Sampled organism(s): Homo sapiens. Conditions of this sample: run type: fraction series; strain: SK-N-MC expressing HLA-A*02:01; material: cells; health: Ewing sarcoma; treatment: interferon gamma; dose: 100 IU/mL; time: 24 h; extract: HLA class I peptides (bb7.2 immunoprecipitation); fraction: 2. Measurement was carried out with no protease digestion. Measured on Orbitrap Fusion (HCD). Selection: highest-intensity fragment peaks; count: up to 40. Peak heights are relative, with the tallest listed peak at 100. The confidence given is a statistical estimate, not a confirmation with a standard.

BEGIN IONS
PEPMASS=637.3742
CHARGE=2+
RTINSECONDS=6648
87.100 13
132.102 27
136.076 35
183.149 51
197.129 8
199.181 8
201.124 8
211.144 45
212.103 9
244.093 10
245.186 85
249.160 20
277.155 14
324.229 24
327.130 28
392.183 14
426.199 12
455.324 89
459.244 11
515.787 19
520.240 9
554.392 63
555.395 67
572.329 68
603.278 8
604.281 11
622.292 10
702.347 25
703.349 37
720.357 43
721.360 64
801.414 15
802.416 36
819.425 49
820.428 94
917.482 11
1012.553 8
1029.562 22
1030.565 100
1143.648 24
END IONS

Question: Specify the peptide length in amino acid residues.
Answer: It contains 11 residues.

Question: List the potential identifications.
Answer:
1. YLDQTVVPILL (confident)

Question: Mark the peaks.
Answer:
y1: 132.10
Y immonium: 136.08
internal PI-CO: 183.15
internal VP: 197.13
internal TV: 201.12
internal PI: 211.14
internal DQ: 244.09
y2: 245.19
a2: 249.16
b2: 277.16
internal PIL: 324.23
b3: 392.18
y4: 455.32
b4: 520.24
y5: 554.39
b5-H2O: 603.28
b6-H2O: 702.35
b6: 720.36
b7-H2O: 801.41
b7: 819.43
b9: 1029.56